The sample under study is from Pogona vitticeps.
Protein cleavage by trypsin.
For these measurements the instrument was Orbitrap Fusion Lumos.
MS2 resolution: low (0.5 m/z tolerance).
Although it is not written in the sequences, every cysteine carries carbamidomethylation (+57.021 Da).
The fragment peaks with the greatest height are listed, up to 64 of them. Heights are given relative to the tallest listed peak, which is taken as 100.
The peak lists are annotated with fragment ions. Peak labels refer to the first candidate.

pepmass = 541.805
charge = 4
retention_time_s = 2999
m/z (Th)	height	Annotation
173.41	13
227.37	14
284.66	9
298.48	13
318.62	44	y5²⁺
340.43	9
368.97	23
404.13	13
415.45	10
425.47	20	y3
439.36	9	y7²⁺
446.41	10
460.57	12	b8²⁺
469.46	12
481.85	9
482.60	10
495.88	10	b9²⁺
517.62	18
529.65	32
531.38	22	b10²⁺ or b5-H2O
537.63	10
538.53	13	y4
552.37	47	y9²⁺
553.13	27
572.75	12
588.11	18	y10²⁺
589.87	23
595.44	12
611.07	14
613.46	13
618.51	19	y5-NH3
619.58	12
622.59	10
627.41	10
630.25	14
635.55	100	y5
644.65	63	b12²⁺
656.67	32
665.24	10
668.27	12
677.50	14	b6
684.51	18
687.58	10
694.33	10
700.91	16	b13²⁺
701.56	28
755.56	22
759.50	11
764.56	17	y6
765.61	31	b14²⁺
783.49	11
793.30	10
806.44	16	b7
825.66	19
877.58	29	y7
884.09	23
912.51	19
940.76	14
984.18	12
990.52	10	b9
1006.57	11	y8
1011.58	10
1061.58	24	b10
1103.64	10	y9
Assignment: GTYRAKEIAAPELEPLHLR
Assignment confidence: fairly high
Theoretical neutral mass: 2163.1800 Da
Backbone bonds with an ion: 11 of 18
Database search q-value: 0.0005
Protein's organism: Pogona vitticeps
Precursor neutral mass: 2163.191 Da
Stretches of unproven order: G1-K6, H17-R19